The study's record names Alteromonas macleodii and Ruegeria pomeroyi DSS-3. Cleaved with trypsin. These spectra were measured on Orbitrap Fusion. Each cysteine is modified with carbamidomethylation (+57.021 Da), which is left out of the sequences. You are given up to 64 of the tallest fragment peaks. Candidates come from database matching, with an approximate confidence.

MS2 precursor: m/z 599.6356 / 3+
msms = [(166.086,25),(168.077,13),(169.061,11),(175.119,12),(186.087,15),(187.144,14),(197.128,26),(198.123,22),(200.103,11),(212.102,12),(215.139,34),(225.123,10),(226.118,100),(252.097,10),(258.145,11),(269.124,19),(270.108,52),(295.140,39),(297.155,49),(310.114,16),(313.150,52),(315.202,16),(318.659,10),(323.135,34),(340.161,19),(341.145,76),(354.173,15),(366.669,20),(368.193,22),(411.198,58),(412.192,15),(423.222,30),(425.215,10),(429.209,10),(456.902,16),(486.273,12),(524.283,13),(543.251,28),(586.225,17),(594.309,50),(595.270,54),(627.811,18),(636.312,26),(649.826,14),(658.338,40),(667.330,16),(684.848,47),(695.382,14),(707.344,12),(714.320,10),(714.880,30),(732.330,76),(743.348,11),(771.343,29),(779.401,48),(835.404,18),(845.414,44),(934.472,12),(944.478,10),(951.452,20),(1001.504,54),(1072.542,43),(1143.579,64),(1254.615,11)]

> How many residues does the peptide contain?
Residue count: 18.

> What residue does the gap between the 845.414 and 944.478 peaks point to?
The step is 99.064; valine (V) has residue mass 99.068 and matches it.

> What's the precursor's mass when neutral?
1795.885 Da; that is (m/z − 1.00728) times 3.

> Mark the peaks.
423.222 y3
595.270 y5
732.330 y6
366.669 y6++
845.414 y7
944.478 y8
1001.504 y9
1072.542 y10
1143.579 y11
684.848 y13++
186.087 b2
429.209 b5
258.145 y2-H2O
714.320 y6-H2O
1254.615 y12-NH3
627.811 y12-NH3++
168.077 b2-H2O
169.061 b2-NH3
269.124 b3-H2O
270.108 b3-NH3
340.161 b4-H2O
341.145 b4-NH3
411.198 b5-H2O
707.344 b8-H2O
835.404 b10-H2O
934.472 b11-H2O
198.123 internal-PQ-CO
200.103 internal-QA
226.118 internal-PQ
297.155 internal-APQ
310.114 internal-HGD
368.193 internal-AAPQ
425.215 internal-PQAAG
524.283 internal-PQAAGV

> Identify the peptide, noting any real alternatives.
QGTAAPQAAGVIHGDFEK - 99%
Another precursor seems to contribute: RADEAPMITLATAHPAK (3+, m/z 598.32): y3 315.202, b5 543.251, y7 695.382, b7 771.343